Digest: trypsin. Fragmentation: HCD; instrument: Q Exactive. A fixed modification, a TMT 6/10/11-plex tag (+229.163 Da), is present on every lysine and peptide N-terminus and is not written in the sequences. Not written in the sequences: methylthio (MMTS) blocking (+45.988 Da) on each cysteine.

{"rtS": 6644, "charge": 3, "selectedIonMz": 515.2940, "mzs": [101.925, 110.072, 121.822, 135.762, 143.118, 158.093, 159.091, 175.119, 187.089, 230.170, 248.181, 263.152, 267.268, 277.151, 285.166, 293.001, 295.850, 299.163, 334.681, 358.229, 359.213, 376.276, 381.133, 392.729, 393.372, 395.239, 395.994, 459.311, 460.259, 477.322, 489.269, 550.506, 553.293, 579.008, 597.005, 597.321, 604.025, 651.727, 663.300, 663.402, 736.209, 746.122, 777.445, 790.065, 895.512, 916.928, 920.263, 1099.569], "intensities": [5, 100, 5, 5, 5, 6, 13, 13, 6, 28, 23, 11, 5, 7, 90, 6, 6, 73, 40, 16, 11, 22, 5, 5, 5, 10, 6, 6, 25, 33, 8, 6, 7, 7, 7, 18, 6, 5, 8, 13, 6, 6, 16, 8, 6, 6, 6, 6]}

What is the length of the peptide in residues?
9 residues long.

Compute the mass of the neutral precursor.
1542.860 Da, i.e. (m/z − 1.00728) × 3.

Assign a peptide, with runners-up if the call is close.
{"ETHAVNWTK": "very high, 99%"}

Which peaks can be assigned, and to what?
110.072,Imm-H
159.091,Imm-W
230.170,tag ion
299.163,b3 2+
334.681,b4 2+
359.213,b1
376.276,y1
459.311,y2-H2O
460.259,b2
477.322,y2
597.321,b3
663.402,y3
777.445,y4